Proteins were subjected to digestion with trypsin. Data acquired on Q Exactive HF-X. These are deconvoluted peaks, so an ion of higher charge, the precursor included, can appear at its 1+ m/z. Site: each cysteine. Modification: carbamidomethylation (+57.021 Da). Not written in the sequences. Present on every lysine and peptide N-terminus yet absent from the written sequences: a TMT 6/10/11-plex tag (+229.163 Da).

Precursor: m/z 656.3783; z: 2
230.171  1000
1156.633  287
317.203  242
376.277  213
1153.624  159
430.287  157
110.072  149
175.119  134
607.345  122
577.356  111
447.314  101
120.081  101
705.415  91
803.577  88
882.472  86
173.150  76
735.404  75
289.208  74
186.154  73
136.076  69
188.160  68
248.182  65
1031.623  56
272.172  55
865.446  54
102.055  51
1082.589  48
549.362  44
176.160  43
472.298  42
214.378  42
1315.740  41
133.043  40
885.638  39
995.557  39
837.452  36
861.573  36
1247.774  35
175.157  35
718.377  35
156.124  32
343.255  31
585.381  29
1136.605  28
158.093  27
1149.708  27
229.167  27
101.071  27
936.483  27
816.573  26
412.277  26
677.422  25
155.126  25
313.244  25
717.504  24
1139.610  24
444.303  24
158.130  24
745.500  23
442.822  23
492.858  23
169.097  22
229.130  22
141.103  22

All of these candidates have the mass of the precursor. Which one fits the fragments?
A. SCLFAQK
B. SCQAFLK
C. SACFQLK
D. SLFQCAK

Pick D, SLFQCAK. How many b and y ions does each candidate match? 4 for A, 4 for B, 4 for C and 12 for D.

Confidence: high
Peak assignments: 376.277 = y1, 447.314 = y2, 607.345 = y3, 735.404 = y4, 882.472 = y5, 995.557 = y6, 317.203 = b1, 430.287 = b2, 577.356 = b3, 705.415 = b4, 865.446 = b5, 936.483 = b6, 718.377 = y4-NH3, 412.277 = b2-H2O, 289.208 = a1, 549.362 = a3, 677.422 = a4, 837.452 = a5, 101.071 = immonium Q, 120.081 = immonium F, 133.043 = immonium C(cam), 230.171 = cleaved tag